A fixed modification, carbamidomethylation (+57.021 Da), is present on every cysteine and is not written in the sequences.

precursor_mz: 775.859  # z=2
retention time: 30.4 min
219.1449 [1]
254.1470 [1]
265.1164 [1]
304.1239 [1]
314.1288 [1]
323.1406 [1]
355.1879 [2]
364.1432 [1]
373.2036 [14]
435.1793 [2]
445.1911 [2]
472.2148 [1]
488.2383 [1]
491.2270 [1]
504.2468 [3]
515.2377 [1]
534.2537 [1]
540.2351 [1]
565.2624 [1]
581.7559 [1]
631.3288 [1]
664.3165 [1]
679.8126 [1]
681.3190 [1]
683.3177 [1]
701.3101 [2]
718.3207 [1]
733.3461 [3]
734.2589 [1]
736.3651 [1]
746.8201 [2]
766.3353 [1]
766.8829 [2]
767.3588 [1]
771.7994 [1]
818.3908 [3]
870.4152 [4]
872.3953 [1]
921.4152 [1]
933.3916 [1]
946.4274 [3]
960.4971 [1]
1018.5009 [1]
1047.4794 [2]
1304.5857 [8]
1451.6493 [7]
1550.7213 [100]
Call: VFDTAFHQTMPEK
Confidence in the match: 0.99
Lower-ranked matches: none
Modifications: none | Calculated mass: 1549.7235 Da | Bonds covered: 8 of 12 | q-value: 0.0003 | Precursor neutral mass: 1549.703 Da | Order not fixed by the main ion series: D3-A5, P11-K13
Fragment annotation:
a2 219.1449
y3-18 355.1879
y3 373.2036
y4 504.2468
b9-18^2+ 515.2377
b5 534.2537
b6 681.3190
y6 733.3461
prec-17^2+ 767.3588
b7 818.3908
y7 870.4152
b8 946.4274
b9 1047.4794
y11 1304.5857
y12 1451.6493
prec 1550.7213

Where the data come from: Enzyme: trypsin.